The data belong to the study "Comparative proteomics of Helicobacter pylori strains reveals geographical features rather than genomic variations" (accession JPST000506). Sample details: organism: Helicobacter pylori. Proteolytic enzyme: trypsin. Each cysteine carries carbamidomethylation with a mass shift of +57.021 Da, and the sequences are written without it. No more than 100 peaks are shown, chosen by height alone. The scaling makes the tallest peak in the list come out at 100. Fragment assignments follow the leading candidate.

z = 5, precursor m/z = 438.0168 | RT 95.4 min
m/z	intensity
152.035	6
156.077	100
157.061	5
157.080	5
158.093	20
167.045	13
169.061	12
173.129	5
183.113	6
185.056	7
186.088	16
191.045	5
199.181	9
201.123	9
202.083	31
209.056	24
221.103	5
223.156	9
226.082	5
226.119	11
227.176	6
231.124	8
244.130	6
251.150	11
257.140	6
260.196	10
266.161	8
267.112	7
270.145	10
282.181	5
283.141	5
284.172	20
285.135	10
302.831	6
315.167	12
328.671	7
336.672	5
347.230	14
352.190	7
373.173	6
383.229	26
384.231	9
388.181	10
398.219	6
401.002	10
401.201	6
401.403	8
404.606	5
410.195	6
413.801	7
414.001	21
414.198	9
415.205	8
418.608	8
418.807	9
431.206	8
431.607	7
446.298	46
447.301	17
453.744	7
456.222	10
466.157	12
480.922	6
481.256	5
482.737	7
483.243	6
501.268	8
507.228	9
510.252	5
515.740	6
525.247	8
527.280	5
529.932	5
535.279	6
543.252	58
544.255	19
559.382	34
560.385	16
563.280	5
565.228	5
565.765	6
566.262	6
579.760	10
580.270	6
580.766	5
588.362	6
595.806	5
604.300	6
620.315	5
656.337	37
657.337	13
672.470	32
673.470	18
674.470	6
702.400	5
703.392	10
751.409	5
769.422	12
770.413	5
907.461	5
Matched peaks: 156.077 y1, 284.172 y2, 456.222 y4, 543.252 y5, 656.337 y6, 328.671 y6^2, 769.422 y7, 453.744 y8^2, 302.831 y8^3, 527.280 y9^2, 595.806 y10^2, 480.922 y12^3, 529.932 y13^3, 401.002 y17^5, 186.088 b2, 266.161 y2-18, 525.247 y5-18, 751.409 y7-18, 169.061 b2-17, 226.082 b3-17, 158.093 a2, 373.173 LSGD internal, 388.181 SGDK internal, 398.219 LHF internal, 414.198 GQEV internal, 535.279 HLHF internal, 157.080 y1+i, 401.201 y17^5+i, 401.403 y17^5+2i, 481.256 y12^3+i, 544.255 y5+i, 657.337 y6+i
Leading candidate: NAGQEVM(ox)HLHFHILSGDKH
How sure: near certain
PTMs: oxidation on M7 | Calculated monoisotopic mass: 2185.0487 Da | Precursor mass error: -0.5 ppm | Matched intensity: 40% | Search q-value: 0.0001 | Protein: Uncharacterized HIT-like protein HP_0404 (HP_0404, P64382)
Another precursor seems to contribute: SNLIVSLK (2+), giving 202.083 b2, 260.196 y2, 315.167 b3, 347.230 y3, 446.298 y4, 559.382 y5, 672.470 y6